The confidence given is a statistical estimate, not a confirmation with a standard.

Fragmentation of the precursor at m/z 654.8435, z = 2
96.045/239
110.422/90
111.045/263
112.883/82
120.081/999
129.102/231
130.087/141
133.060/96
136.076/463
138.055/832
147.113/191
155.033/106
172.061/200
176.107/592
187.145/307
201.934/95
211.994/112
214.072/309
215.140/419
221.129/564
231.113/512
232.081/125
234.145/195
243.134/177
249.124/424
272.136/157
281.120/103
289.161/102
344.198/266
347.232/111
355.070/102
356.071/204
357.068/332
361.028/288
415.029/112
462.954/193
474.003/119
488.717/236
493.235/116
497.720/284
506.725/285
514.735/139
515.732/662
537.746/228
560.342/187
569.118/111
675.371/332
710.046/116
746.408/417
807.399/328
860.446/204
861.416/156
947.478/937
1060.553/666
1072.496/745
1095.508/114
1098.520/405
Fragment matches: y1 = 147.113, y2 = 234.145, y3 = 347.232, y6 = 560.342, y7 = 675.371, y8 = 746.408, y9 = 860.446, y10 = 947.478, y11 = 1060.553, b2 = 249.124, y1-H2O = 129.102, y1-NH3 = 130.087, b2-H2O = 231.113, b3-H2O = 344.198, a2 = 221.129, immonium F = 120.081
Best match: FTLSNADAAALSK - 0.99
Mods: none
Intensity explained: 39%
Bond coverage: 9 of 12
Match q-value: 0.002

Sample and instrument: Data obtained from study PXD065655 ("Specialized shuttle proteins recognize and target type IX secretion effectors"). Material from Flavobacterium johnsoniae was analysed. Conditions of this sample: strain: CJ1827 (streptomycin-resistant derivative of ATCC 17061); material: cell lysate; medium: Casitone Yeast Extract (CYE); extract: anti-GFP co-immunoprecipitation after DSSO cross-linking. Digest: trypsin. The instrument in this experiment was Q Exactive Plus. Charge deconvolution was applied to those fragments whose charge was readable.